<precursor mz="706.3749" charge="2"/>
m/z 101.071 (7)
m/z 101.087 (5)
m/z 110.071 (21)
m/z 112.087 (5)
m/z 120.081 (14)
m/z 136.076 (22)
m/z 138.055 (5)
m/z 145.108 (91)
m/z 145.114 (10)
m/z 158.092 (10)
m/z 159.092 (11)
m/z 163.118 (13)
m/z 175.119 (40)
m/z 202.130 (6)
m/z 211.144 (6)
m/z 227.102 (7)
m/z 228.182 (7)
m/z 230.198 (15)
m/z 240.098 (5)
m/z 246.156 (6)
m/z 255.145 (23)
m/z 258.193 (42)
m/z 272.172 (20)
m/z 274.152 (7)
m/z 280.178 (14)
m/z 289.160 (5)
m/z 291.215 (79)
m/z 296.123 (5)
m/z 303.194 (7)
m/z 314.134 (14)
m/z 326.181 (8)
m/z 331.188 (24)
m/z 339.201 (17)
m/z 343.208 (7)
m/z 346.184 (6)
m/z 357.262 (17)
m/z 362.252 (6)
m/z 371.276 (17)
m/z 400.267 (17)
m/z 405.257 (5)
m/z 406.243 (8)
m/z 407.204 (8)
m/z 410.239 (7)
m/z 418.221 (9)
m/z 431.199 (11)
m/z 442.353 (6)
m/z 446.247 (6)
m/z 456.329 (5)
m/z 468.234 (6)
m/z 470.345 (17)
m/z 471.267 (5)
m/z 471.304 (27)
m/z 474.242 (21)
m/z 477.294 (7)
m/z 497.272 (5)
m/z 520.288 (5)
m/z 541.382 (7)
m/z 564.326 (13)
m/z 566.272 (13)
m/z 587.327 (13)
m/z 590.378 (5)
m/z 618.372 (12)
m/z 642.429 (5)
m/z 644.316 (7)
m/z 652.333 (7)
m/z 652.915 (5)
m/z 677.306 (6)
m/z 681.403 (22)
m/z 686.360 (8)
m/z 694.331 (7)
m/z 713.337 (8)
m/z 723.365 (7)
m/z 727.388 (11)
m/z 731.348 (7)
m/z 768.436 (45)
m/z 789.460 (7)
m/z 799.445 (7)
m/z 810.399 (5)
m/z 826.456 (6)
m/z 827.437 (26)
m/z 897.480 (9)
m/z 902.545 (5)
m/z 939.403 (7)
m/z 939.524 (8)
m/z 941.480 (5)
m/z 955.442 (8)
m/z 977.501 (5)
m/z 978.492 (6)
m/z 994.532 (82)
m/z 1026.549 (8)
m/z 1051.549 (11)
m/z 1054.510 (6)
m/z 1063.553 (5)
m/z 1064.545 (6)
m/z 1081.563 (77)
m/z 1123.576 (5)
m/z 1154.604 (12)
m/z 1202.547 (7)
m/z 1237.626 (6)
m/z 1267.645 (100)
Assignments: y(1) = 175.119, y(2) = 272.172, y(3) = 343.208, y(4) = 471.267, y(6) = 681.403, y(7) = 768.436, y(8) = 897.480, y(9) = 994.532, y(10) = 1081.563, b(1) = 331.188, b(2) = 418.221, b(4) = 644.316, b(5) = 731.348, b(7) = 941.480, b(10) = 1237.626, y(1)-NH3 = 158.092, y(2)-NH3 = 255.145, y(3)-NH3 = 326.181, y(9)-NH3 = 977.501, y(10)-H2O = 1063.553, y(10)-NH3 = 1064.545, b(5)-H2O = 713.337, a(1) = 303.194, internal-SPE-H2O = 296.123, internal-SPE = 314.134, internal-PLQ = 339.201, internal-PLQA = 410.239, internal-PESPLQ = 652.333, Imm-Q = 101.071, Imm-R-NH3 = 112.087, Imm-W = 159.092, whole tag = 145.108
Sequence: [iTRAQ4plex]-WSPESPLQAPR, confident, 99%
Elemental formula: C61[13C]3H98N17[15N]O18
Calculated monoisotopic mass: 1410.7377 Da
Precursor error: -1.8 ppm
Bonds covered: 9 of 10
Source protein: Procollagen galactosyltransferase 1 (Colgalt1, Q8K297)
Residues: 38-48
Taxon: Mus musculus
Order taken from the database: P6-L7

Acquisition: organism=Mus musculus. Recorded for this sample: material: sperm; itraq mix: Cmtm4 knockout and wild type. The digesting enzyme was trypsin. Note that the instrument was Q Exactive.